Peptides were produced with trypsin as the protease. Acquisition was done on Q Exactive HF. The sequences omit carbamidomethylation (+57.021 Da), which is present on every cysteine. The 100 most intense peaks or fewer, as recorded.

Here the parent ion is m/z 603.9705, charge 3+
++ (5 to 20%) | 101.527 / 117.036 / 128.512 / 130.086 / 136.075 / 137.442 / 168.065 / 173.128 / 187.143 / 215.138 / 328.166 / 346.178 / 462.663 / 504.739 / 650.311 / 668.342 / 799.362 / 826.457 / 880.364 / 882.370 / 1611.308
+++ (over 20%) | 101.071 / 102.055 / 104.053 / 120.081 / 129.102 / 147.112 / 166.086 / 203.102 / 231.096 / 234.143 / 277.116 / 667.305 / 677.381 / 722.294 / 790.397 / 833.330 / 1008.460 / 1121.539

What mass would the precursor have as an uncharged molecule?
1808.890 Da, calculated as (m/z − 1.00728) × 3.

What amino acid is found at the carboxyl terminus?
Residue: lysine (K).

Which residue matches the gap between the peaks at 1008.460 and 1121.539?
Gap: 113.079 | Match: leucine or isoleucine (L/I) | Residue mass: 113.084

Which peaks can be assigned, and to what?
imm(E) at 102.055, imm(M) at 104.053, y1-H2O at 129.102, y1-NH3 at 130.086, y1 at 147.112, y3-H2O^2 at 166.086, internal-TL-CO at 187.143, a2 at 203.102, internal-TL at 215.138, b2 at 231.096, y2 at 234.143, internal-LMT-H2O at 328.166, internal-LMT at 346.178, y9^2 at 504.739, y6 at 650.311, y12^2 at 668.342, y14^2 at 790.397, y8 at 880.364, y9 at 1008.460, y10 at 1121.539

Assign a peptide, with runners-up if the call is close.
TELMTLLKDDLGMDSK - 0.99

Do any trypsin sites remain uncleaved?
n = 1; after K8.

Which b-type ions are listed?
b2.

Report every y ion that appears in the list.
y1, y2, y6, y8, y9, y10, y12 and y14.